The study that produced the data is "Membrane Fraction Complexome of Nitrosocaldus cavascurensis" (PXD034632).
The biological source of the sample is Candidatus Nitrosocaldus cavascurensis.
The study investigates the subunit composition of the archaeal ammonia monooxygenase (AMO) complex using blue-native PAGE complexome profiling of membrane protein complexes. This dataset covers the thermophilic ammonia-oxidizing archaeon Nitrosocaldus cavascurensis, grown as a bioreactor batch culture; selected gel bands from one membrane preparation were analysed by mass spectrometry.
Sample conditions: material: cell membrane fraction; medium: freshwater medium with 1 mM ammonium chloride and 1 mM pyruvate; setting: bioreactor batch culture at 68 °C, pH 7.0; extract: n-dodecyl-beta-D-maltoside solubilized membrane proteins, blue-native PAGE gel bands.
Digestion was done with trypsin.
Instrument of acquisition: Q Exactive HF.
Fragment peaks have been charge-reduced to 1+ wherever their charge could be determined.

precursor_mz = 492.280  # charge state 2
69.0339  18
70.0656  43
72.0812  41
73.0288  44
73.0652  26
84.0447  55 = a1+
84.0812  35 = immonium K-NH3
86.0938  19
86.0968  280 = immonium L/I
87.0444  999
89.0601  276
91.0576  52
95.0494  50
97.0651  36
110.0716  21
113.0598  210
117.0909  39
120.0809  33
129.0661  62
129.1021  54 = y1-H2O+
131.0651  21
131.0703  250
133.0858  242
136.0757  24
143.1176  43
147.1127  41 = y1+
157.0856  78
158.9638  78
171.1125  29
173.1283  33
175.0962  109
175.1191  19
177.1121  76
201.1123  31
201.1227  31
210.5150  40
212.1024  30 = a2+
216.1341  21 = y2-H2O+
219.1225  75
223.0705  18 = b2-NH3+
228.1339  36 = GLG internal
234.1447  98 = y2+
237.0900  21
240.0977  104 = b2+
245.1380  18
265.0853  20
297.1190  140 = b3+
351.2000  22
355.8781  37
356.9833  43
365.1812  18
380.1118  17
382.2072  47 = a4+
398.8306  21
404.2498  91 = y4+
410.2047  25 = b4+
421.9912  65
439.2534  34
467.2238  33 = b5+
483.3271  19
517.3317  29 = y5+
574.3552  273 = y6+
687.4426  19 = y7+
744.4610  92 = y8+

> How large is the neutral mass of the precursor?
It is 982.545 Da, since (m/z − 1.00728) × 2 gives that value.

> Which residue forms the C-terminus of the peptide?
Lysine (K).

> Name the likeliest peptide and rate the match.
(pyro)-QQGLGLGLSK (99%)

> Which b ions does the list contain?
b2, b3, b4 and b5.